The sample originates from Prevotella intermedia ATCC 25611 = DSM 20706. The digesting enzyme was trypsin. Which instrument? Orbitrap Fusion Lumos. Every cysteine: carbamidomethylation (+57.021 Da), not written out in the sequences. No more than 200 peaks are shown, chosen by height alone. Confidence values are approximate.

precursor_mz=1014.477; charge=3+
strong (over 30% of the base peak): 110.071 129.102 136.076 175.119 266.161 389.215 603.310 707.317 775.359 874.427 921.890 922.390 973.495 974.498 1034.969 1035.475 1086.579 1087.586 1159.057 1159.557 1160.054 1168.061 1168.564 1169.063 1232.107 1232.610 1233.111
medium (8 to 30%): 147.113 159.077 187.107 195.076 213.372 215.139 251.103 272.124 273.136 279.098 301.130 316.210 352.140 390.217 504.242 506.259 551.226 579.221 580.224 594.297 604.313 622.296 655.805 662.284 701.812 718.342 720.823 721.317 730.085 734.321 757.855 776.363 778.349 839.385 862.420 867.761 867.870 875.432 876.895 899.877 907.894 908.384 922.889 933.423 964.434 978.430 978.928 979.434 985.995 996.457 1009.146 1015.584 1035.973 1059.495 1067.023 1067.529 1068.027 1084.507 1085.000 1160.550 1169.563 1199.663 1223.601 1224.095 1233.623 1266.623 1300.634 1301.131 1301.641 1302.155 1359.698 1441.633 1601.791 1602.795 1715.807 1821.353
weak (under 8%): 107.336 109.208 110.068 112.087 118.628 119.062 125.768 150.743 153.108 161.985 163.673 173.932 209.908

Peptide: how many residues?
24 residues.

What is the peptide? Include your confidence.
DYYHKW[+15.9949]YRPDNQCIIVVGDVDVDR - fairly confident, 90%

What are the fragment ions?
imm. H 110.071
imm. R-17 112.087
imm. Y 136.076
y1 175.119
a2 251.103
internal HK 266.161
internal VGD 272.124
internal YH-28 273.136
b2 279.098
internal YH 301.130
y3 389.215
y3 isotope 390.217
y4 504.242
a4 551.226
b4 579.221
b4 isotope 580.224
y5 603.310
y5 isotope 604.313
b5 707.317
y6 718.342
b10^2+ 720.823
y7 775.359
y7 isotope 776.363
y8 874.427
y8 isotope 875.432
b13^2+ 921.890
b13^2+ isotope 922.390
b13^2+ 2nd isotope 922.889
y9 973.495
y9 isotope 974.498
b14^2+ 978.430
b14^2+ isotope 978.928
b14^2+ 2nd isotope 979.434
b15^2+ 1034.969
b15^2+ isotope 1035.475
b15^2+ 2nd isotope 1035.973
y18^2+ 1067.023
y18^2+ isotope 1067.529
y18^2+ 2nd isotope 1068.027
b16^2+ 1084.507
b16^2+ isotope 1085.000
y10 1086.579
y10 isotope 1087.586
y19-18^2+ 1159.057
y19-18^2+ isotope 1159.557
y19-18^2+ 2nd isotope 1160.054
y19-18^2+ 3rd isotope 1160.550
y19^2+ 1168.061
y19^2+ isotope 1168.564
y19^2+ 2nd isotope 1169.063
y19^2+ 3rd isotope 1169.563
y11 1199.663
y20-17^2+ 1223.601
y20-17^2+ isotope 1224.095
y20^2+ 1232.107
y20^2+ isotope 1232.610
y20^2+ 2nd isotope 1233.111
y20^2+ 3rd isotope 1233.623
y21^2+ 1300.634
y21^2+ isotope 1301.131
y21^2+ 2nd isotope 1301.641
y12 1359.698
y14 1601.791
y14 isotope 1602.795

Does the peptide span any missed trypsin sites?
The peptide has 1, after K5.

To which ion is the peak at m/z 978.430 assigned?
The signal at m/z 978.430 is annotated b14^2+: the first 14 residues (DYYHKWYRPDNQCI), charge 2+.

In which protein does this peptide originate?
Probable zinc protease pqqL (PI172_0425, A0AAD1BGP7), residues 212 to 235; the same sequence is also encoded elsewhere (other genes: 13).